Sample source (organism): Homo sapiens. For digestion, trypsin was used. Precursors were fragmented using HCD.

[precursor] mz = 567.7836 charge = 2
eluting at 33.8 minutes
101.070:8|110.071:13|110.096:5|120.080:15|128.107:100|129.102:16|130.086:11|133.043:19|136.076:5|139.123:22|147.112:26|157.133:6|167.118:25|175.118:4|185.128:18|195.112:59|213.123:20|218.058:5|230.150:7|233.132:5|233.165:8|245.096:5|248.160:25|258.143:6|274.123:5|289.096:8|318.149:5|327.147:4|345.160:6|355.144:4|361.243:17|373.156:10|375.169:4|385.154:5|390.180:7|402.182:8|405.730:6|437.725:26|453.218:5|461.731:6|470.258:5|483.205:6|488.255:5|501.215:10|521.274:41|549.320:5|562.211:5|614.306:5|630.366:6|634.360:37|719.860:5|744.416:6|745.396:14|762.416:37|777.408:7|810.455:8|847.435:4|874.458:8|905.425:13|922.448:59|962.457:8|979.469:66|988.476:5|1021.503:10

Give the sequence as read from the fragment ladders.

The precursor at m/z 567.7836 with charge 2+ has a neutral mass of 1133.553 Da.

y series, read from the C-terminus, starting from water plus a proton (19.018):
y1 147.112: +128.094 = K
y2 248.160: +101.048 = T
y3 361.243: +113.083 = L/I
y4 521.274: +160.031 = C(+57.02)
y5 634.360: +113.086 = L/I
y6 762.416: +128.056 = Q
y7 922.448: +160.032 = C(+57.02)
y8 979.469: +57.021 = G
What remains between the final y ion and the whole peptide (MH+)? 155.09 = L/I with the terminal +42.01

Start at 1.007 (a proton) and follow the b series from the N-terminus:
b ion 213.123: +212.116 = residues not identified by this step
b ion 373.156: +160.033 = C(+57.02)
b ion 501.215: +128.059 = Q
b ion 614.306: +113.091 = L/I

The matched peptide reads [Acetyl]-LGC[Carbamidomethyl]QIC[Carbamidomethyl]LTK and has a calculated mass of 1133.557 Da. These steps cannot tell L from I.

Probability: 0.99
Identified fragments: {"y1": 147.112, "y2": 248.160, "y3": 361.243, "y4": 521.274, "y5": 634.360, "y6": 762.416, "y7": 922.448, "y7++": 461.731, "y8": 979.469, "b2": 213.123, "b3": 373.156, "b4": 501.215, "b5": 614.306, "y1-H2O": 129.102, "y1-NH3": 130.086, "y2-H2O": 230.150, "y6-H2O": 744.416, "y6-NH3": 745.396, "y7-NH3": 905.425, "y7-NH3++": 453.218, "b2-H2O": 195.112, "b3-H2O": 355.144, "b4-H2O": 483.205, "a1": 128.107, "a2": 185.128, "a3": 345.160, "int GC[Carbamidomethyl]": 218.058, "int IC[Carbamidomethyl]": 274.123, "int C[Carbamidomethyl]Q": 289.096, "int C[Carbamidomethyl]LT": 375.169, "int C[Carbamidomethyl]QI": 402.182, "int IC[Carbamidomethyl]LT": 488.255, "int C[Carbamidomethyl]QIC[Carbamidomethyl]": 562.211, "Q immonium": 101.070, "C(cam) immonium": 133.043}